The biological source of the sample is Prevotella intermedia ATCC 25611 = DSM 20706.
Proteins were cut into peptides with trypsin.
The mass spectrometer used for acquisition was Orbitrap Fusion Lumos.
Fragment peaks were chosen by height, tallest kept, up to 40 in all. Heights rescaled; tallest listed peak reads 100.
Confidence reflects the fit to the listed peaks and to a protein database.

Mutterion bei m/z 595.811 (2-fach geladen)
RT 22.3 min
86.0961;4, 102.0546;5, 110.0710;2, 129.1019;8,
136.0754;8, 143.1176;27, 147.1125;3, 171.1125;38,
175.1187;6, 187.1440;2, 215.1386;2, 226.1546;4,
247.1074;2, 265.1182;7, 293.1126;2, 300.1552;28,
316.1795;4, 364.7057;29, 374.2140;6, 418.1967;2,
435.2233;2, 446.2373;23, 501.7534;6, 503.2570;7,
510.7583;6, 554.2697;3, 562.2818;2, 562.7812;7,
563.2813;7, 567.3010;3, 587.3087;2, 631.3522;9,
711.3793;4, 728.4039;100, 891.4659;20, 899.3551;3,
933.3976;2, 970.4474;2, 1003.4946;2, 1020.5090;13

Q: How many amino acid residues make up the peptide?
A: The peptide is 10 residues long.

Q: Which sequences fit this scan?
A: {"GLEYPKEQAR": "99%"}

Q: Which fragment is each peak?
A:
86.0961,immonium L/I
102.0546,immonium E
136.0754,immonium Y
143.1176,a2
171.1125,b2
175.1187,y1
226.1546,internal PK
265.1182,internal EY-28
293.1126,internal EY
300.1552,b3
316.1795,y5^2+
364.7057,y6^2+
374.2140,y3
446.2373,y7^2+
501.7534,y8-18^2+
503.2570,y4
510.7583,y8^2+
567.3010,y9^2+
631.3522,y5
711.3793,y6-17
728.4039,y6
891.4659,y7
1020.5090,y8